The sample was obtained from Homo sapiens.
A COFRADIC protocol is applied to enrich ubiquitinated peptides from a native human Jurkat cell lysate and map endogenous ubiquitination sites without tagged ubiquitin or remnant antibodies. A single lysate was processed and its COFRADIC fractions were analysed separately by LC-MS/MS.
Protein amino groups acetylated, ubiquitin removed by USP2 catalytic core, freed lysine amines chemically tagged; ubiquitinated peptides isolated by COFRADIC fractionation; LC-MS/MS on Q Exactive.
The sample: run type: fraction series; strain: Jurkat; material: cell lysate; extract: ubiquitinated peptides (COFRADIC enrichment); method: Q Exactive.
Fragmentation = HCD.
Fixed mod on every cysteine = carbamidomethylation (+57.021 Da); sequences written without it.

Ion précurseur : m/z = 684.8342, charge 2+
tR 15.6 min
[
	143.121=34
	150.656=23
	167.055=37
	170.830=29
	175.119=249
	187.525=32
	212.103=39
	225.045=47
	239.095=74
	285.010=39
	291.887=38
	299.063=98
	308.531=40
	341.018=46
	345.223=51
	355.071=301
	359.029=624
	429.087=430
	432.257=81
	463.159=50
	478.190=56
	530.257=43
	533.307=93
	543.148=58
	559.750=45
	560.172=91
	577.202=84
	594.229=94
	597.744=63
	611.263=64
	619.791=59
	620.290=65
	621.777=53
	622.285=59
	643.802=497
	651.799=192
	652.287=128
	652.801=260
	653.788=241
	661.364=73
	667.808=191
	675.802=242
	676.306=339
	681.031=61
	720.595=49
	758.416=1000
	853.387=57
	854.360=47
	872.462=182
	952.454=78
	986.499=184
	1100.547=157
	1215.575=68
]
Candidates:
- GPNNNNPQTSAVR | 99%
Mods: none
Theoretical neutral mass: 1367.6542 Da
Precursor mass error: -0.2 ppm
Matched intensity: 30%
Bonds covered: 9 of 12
Protein's organism: Homo sapiens
Stretches of unproven order: G1-N3, A11-V12
Fragment annotation:
175.119,y(1)
345.223,y(3)
432.257,y(4)
533.307,y(5)
661.364,y(6)
758.416,y(7)
872.462,y(8)
986.499,y(9)
1100.547,y(10)
611.263,b(6)
594.229,b(6)-NH3